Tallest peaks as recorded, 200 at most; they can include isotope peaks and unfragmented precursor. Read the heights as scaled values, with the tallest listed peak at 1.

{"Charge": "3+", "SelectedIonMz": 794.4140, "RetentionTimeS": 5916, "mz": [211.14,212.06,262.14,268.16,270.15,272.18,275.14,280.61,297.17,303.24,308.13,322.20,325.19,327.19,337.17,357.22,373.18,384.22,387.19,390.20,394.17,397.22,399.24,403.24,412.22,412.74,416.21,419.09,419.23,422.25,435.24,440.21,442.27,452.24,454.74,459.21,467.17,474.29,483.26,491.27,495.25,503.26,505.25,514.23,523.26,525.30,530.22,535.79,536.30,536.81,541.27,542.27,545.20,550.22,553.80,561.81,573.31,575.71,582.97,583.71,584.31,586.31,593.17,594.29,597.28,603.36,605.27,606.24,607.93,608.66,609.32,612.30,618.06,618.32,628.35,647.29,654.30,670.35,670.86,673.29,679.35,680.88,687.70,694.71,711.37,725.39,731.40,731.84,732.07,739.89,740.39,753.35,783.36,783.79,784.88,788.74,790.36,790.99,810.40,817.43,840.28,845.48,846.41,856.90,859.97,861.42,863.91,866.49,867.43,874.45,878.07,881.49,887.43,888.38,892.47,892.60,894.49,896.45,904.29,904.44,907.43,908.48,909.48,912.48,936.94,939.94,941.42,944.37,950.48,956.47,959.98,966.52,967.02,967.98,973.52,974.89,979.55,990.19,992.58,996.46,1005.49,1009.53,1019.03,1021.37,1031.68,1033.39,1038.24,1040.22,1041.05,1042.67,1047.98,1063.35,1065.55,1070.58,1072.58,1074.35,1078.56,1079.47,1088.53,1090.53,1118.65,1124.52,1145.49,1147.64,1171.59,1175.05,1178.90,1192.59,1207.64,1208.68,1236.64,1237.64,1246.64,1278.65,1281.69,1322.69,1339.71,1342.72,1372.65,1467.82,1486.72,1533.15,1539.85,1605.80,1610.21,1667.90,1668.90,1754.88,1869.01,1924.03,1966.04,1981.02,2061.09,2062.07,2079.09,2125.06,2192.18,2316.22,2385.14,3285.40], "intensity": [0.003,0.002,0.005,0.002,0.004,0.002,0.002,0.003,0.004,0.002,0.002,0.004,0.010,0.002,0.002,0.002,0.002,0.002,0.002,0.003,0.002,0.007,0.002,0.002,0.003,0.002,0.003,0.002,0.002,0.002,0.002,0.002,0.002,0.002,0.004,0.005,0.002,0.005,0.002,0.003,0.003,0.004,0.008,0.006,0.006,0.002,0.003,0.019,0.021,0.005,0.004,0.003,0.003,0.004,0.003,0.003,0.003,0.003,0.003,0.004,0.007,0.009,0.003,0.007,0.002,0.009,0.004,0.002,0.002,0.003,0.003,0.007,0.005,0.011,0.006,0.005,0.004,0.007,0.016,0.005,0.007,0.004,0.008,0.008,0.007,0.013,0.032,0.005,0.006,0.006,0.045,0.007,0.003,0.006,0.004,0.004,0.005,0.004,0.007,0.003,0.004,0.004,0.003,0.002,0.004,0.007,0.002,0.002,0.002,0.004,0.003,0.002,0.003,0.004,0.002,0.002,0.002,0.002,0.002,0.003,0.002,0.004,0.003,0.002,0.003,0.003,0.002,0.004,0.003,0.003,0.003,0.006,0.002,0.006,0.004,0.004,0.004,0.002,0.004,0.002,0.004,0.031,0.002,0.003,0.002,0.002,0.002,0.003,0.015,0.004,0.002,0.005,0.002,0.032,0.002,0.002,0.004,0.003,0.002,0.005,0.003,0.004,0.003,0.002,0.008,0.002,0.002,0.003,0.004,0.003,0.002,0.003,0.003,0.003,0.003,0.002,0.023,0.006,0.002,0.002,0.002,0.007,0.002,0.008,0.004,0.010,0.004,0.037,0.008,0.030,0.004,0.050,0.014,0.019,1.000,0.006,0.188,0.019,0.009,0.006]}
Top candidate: [+42.0106]-M[+15.9949]IPGGLSEAKPATPEIQEIVDK
Confidence: low, 60%
Other possibilities: something else [low, 40%]
Precursor neutral mass: 2380.220 Da
Fragment assignments: 262.14 (y2), 474.29 (y4), 731.40 (y6), 973.52 (y8), 1070.58 (y9), 535.79 (y9^2+), 586.31 (y10^2+), 1339.71 (y12), 670.35 (y12^2+), 1667.90 (y15), 2079.09 (y20), 2192.18 (y21), 514.23 (b5), 1322.69 (y12-NH3), 725.39 (y13-H2O^2+), 2061.09 (y20-H2O), 2062.07 (y20-NH3), 1192.59 (b12-H2O), 788.74 (prec-NH3^3+), 412.22 (int PGGLS), 1668.90 (y15 M+1)

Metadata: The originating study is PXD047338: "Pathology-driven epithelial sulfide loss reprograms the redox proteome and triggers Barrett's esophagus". The sample was sourced from Homo sapiens. Recorded for this sample: material: esophageal biopsy. Enzymatic digestion was performed using trypsin. Acquired on timsTOF Pro 2.